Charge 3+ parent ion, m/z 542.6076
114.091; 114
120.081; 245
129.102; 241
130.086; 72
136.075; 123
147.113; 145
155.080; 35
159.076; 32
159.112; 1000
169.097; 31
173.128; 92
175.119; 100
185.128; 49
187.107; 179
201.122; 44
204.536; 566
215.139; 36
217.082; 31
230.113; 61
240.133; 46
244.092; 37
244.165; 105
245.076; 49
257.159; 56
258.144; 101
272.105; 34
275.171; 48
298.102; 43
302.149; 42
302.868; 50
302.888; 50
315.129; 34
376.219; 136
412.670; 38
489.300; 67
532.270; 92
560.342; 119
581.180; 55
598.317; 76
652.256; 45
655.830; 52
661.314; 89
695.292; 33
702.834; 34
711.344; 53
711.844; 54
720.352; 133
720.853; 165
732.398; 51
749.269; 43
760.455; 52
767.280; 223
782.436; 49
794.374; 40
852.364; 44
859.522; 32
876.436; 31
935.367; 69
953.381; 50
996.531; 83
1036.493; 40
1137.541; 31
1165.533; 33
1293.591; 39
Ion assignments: y1 +K = 147.11, y2 +Q = 275.17, y3 +T = 376.22, y4 +L = 489.30, y5 +A = 560.34, y7 +SL = 760.46, y8 +V = 859.52, y9 +D(na) = 996.53, y11^2 +AQ = 598.32, y12^2 +D = 655.83, y13^2 +E = 720.35, b2 +SV = 187.11, b7 = 767.28, b9 +VS = 953.38, y1-H2O = 129.10, y1-NH3 = 130.09, y2-H2O = 257.16, y2-NH3 = 258.14, y13-H2O^2 = 711.34, y13-NH3^2 = 711.84, b2-H2O = 169.10, b7-H2O = 749.27, b9-H2O = 935.37, a2 = 159.11, internal SL-CO = 173.13, internal LA = 185.13, internal SL = 201.12, internal LT = 215.14, internal ED-CO = 217.08, internal TQ = 230.11, internal ED = 245.08, internal DAQ = 315.13, y13^2 isotope = 720.85
Suggested sequence: SVEDAQDVSLALTQK with a sodium ion in place of a proton (+21.982 Da); the site is not settled
Probability correct: 90%
Protein: Collagen alpha-3(VI) chain (Col6a3, E9PWQ3) | Position in protein: 1752-1766 | Neutral mass: 1624.801 Da

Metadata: Source organism: Mus musculus. Recorded for this sample: treatment: anti-MCCA antibody pull-down. Digestion enzyme: trypsin. Setup: Q Exactive, HCD.